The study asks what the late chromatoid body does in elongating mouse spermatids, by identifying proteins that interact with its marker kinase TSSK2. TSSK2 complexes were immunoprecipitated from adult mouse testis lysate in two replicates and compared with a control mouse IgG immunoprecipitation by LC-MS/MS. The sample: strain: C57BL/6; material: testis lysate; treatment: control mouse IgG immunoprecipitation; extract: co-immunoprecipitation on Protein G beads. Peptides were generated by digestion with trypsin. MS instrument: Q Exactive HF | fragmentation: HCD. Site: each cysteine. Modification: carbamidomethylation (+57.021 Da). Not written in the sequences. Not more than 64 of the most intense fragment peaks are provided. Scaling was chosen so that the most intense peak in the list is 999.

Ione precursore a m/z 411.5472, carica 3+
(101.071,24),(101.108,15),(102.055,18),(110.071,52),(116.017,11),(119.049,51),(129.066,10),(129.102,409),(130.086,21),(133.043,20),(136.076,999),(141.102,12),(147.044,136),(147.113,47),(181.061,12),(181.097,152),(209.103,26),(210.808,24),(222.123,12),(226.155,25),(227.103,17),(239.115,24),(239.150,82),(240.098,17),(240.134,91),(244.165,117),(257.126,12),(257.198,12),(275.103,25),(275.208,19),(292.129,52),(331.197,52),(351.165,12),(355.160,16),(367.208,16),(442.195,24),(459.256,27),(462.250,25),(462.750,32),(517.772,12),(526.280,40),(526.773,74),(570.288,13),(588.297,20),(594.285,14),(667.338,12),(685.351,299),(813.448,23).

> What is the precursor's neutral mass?
(m/z − 1.00728) × 3 = 1231.620 Da.

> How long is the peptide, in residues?
Length: 10 residues.

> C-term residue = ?
Lysine, i.e. K.

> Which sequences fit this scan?
YQQKPEQSPK
ID confidence: 99%

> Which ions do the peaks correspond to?
101.071: immonium Q; 101.108: immonium K; 102.055: immonium E; 129.102: y1-H2O; 130.086: y1-NH3; 136.076: immonium Y; 147.113: y1; 226.155: y2-H2O; 227.103: internal PE; 244.165: y2; 257.126: internal QQ; 275.103: b2-NH3; 292.129: b2; 331.197: y3; 355.160: internal PEQ; 442.195: internal PEQS; 459.256: y4; 462.250: y8-H2O(2+); 526.280: y9-H2O(2+); 526.773: y9-NH3(2+); 570.288: y5-H2O; 588.297: y5; 667.338: y6-H2O; 685.351: y6; 813.448: y7

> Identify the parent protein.
Ig kappa chain V-V region MOPC 21 (P01634), residues 65 to 74 (not unique: other genes encoding it, 2).

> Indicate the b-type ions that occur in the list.
b2.